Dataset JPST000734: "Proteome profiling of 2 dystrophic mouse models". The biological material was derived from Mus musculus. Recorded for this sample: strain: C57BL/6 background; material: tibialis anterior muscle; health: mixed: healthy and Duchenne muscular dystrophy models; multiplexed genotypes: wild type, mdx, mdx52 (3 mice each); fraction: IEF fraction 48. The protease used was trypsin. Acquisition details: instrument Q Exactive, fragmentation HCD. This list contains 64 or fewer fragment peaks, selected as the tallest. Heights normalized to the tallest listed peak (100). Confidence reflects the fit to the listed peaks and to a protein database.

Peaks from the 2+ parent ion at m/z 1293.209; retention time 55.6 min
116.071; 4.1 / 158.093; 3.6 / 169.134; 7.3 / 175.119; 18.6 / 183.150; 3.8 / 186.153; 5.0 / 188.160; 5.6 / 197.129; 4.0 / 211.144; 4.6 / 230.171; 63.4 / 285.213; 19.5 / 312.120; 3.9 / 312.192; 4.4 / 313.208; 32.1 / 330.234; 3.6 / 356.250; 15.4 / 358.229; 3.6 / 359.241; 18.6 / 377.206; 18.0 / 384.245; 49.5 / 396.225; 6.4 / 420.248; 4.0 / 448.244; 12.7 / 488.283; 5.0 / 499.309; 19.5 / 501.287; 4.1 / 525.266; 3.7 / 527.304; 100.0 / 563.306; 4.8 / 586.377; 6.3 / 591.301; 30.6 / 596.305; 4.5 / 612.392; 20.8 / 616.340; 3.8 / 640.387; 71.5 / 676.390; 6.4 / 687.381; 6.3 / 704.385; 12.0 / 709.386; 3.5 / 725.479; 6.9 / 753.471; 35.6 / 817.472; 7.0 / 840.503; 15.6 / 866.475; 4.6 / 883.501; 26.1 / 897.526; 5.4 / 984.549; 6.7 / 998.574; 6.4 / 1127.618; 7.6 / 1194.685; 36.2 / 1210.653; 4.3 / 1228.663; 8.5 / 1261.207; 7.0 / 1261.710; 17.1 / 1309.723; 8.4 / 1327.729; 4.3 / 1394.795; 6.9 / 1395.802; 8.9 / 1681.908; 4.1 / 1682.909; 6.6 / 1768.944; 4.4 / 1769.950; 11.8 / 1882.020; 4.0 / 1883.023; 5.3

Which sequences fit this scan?
1. [TMT6plex]-M[Oxidation]AE[Methyl]ILSGTETVPLTPVAQEALR - 90%

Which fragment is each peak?
y(1) at 175.119; y(3) at 359.241; y(4) at 488.283; y(5) at 616.340; y(6) at 687.381; y(8) at 883.501; y(9) at 984.549; y(11) at 1194.685; y(13) at 1394.795; y(16) at 1681.908; y(17) at 1768.944; y(18) at 1882.020; b(1) at 377.206; b(2) at 448.244; b(3) at 591.301; b(4) at 704.385; b(5) at 817.472; y(1)-NH3 at 158.093; y(8)-NH3 at 866.475; b(2)-CH4SO at 384.245; b(3)-CH4SO at 527.304; b(4)-CH4SO at 640.387; b(5)-CH4SO at 753.471; b(6)-CH4SO at 840.503; b(7)-CH4SO at 897.526; b(8)-CH4SO at 998.574; b(9)-CH4SO at 1127.618; b(10)-CH4SO at 1228.663; b(11)-CH4SO at 1327.729; a(2) at 420.248; a(3) at 563.306; a(4) at 676.390; prec-CH4SO 2+ at 1261.207; int(PLT) at 312.192; int(PVAQ) at 396.225; int(PVAQE) at 525.266; int(PVAQEA) at 596.305; cleaved tag at 230.171; prec-CH4SO 2+ M+1 at 1261.710; y(13) M+1 at 1395.802; y(16) M+1 at 1682.909; y(18) M+1 at 1883.023